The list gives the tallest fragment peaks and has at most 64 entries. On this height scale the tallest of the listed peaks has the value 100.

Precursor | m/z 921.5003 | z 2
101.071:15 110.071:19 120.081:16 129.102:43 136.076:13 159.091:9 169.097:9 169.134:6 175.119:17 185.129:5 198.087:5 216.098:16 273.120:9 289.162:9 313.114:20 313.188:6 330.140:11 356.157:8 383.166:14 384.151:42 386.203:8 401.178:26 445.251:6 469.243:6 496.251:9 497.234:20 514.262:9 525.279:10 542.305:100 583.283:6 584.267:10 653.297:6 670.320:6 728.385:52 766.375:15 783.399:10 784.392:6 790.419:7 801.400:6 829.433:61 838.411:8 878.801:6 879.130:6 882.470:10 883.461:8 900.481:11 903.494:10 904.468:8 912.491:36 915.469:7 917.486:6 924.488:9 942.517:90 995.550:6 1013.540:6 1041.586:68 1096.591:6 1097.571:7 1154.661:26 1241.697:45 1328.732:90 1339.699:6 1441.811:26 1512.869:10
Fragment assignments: y1 +R at 175.119, y2 +N at 289.162, y4 +GV at 445.251, y5 +P at 542.305, y6 +W at 728.385, y7 +T at 829.433, y8 +L at 942.517, y9 +V at 1041.586, y10 +L at 1154.661, y11 +S at 1241.697, y12 +S at 1328.732, y13 +L at 1441.811, y14 +A at 1512.869, b2 +QS at 216.098, b3 +N at 330.140, b4 +A at 401.178, b5 +L at 514.262, b9 at 900.481, y5-17 at 525.279, b2-18 at 198.087, b3-17 at 313.114, b4-18 at 383.166, b4-17 at 384.151, b5-18 at 496.251, b5-17 at 497.234, b6-18 at 583.283, b6-17 at 584.267, b7-18 at 670.320, b8-18 at 783.399, b8-17 at 784.392, b9-18 at 882.470, b9-17 at 883.461, b10-18 at 995.550, b11-18 at 1096.591, b11-17 at 1097.571, a1 at 101.071, parent-18^2+ at 912.491, internal-AL at 185.129, internal-SNA at 273.120, internal-SNAL at 386.203, immonium W at 159.091
Rank 1: QSNALSSLVLTWPGVNR (99%)
Elemental formula: C81H132N24O25; Theoretical neutral mass: 1840.9795 Da; Precursor error: +3.5 ppm; Order not fixed by the main ion series: Q1-S2, G14-V15

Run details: The sample under study is from Akkermansia muciniphila ATCC BAA-835. Sample conditions: strain: MucT (ATCC BAA-835); material: cells; medium: basal medium; treatment: vehicle control; time: 12 h. Digestion was done with trypsin. Setup: Orbitrap Exploris 480, HCD.